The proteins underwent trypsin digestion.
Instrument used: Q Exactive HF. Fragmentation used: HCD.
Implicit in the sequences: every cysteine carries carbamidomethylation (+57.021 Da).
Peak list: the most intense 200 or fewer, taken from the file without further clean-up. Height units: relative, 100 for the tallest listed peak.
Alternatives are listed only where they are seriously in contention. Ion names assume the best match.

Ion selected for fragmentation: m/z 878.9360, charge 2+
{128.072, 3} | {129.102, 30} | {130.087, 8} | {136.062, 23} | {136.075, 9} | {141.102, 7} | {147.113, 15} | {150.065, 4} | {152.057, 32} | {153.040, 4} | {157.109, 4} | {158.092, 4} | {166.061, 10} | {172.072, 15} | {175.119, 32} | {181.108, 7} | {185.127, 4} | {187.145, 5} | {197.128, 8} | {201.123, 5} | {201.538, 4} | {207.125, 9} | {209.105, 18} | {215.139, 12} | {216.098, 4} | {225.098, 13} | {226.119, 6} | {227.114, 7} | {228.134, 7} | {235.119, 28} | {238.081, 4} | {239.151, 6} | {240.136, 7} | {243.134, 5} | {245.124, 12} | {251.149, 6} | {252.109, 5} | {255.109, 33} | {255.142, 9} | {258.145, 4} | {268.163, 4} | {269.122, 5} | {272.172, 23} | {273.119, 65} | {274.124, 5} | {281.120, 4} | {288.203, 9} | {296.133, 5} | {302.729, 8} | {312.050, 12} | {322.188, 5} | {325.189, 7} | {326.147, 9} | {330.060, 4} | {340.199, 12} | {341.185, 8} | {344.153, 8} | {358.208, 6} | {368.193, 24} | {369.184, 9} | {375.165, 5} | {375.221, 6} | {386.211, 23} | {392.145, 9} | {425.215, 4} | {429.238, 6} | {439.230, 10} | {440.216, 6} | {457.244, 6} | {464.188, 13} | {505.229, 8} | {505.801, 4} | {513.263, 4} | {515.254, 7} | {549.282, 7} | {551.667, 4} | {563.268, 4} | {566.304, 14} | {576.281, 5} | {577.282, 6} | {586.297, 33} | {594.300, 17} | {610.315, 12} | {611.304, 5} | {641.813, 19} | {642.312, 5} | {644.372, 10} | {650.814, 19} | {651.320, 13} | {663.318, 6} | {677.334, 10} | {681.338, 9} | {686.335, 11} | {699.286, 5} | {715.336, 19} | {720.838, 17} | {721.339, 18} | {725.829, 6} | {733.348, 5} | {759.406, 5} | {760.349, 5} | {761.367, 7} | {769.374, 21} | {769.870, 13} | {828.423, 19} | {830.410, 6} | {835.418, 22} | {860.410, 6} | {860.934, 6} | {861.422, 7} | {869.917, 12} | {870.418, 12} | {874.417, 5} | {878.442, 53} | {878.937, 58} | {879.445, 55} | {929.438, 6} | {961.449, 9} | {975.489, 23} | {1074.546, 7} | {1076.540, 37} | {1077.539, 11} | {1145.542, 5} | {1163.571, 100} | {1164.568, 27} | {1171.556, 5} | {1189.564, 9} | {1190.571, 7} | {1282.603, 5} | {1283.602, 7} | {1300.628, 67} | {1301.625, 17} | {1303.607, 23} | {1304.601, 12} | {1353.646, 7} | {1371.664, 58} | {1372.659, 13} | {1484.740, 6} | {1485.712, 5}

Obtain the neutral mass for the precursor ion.
1755.857 Da, calculated as (m/z − 1.00728) × 2.

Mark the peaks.
175.119 y1, 272.172 y2, 386.211 y3, 515.254 y4, 586.297 y5, 715.336 y6, 828.423 y7, 975.489 y8, 1076.540 y9, 1163.571 y10, 1300.628 y11, 650.814 y11^2, 1484.740 y13, 172.072 b2, 273.119 b3, 457.244 b5, 594.300 b6, 681.338 b7, 929.438 b9, 1171.556 b11, 1371.664 b13, 686.335 b13^2, 1485.712 b14, 157.109 y1-H2O, 158.092 y1-NH3, 255.142 y2-NH3, 1145.542 y10-H2O, 1282.603 y11-H2O, 1283.602 y11-NH3, 641.813 y11-H2O^2, 255.109 b3-H2O, 368.193 b4-H2O, 369.184 b4-NH3, 439.230 b5-H2O, 440.216 b5-NH3, 576.281 b6-H2O, 577.282 b6-NH3, 663.318 b7-H2O, 513.263 b10-NH3^2, 1353.646 b13-H2O, 677.334 b13-H2O^2, 245.124 a3, 566.304 a6, 869.917 parent-H2O^2, 878.937 parent^2, 181.108 internal AH-CO, 185.127 internal IA, 187.145 internal TI-CO, 197.128 internal TI-H2O, 209.105 internal AH, 215.139 internal TI, 216.098 internal NT, 225.098 internal HS, 243.134 internal LE, 296.133 internal AHS, 322.188 internal IAH, 326.147 internal HST, 274.124 b3+i, 642.312 y11-H2O^2+i, 651.320 y11^2+i, 870.418 parent-H2O^2+i, 879.445 parent^2+i, 1077.539 y9+i, 1164.568 y10+i, 1301.625 y11+i, 1372.659 b13+i

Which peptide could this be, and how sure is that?
  GNTIAHSTFLEAENPR (confident)

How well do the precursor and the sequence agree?
The m/z should be 878.9343 in theory, so the error is +2.0 ppm.